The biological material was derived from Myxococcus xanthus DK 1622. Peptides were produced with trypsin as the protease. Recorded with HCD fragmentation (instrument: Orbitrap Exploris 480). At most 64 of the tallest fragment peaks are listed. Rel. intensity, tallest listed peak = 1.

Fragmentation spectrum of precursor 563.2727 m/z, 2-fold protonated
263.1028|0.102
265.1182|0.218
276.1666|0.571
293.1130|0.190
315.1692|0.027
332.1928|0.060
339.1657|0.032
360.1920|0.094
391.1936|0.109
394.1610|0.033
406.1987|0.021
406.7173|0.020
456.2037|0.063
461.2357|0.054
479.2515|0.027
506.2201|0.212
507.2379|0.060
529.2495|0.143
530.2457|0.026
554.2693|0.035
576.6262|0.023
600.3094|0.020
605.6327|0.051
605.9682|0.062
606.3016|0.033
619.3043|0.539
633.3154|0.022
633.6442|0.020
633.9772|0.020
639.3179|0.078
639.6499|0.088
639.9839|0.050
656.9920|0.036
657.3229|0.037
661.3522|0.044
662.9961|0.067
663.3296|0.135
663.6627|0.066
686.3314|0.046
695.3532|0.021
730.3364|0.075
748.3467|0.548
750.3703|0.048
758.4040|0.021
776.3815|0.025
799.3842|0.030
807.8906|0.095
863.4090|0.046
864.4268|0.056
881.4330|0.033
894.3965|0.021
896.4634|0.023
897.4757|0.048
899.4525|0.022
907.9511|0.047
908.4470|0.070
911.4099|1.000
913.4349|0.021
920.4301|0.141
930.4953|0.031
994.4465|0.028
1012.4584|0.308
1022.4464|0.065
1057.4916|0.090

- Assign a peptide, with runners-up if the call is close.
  {"LTYELDDTR": "99%"}

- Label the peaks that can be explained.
  265.1182 = internal-TY; 276.1666 = y2+; 293.1130 = internal-YE; 360.1920 = b3-H2O+; 391.1936 = y3+; 394.1610 = internal-TYE; 406.1987 = internal-YEL; 456.2037 = y7++; 506.2201 = y4+; 554.2693 = prec-H2O++; 619.3043 = y5+; 730.3364 = y6-H2O+; 748.3467 = y6+; 911.4099 = y7+; 994.4465 = y8-H2O+; 1012.4584 = y8+

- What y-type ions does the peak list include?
  y2, y3, y4, y5, y6, y7 and y8.

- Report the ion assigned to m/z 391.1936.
  m/z 391.1936 is assigned as y3+, that is, the last 3 residues (DTR), charge 1+.

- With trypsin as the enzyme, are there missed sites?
  No, none.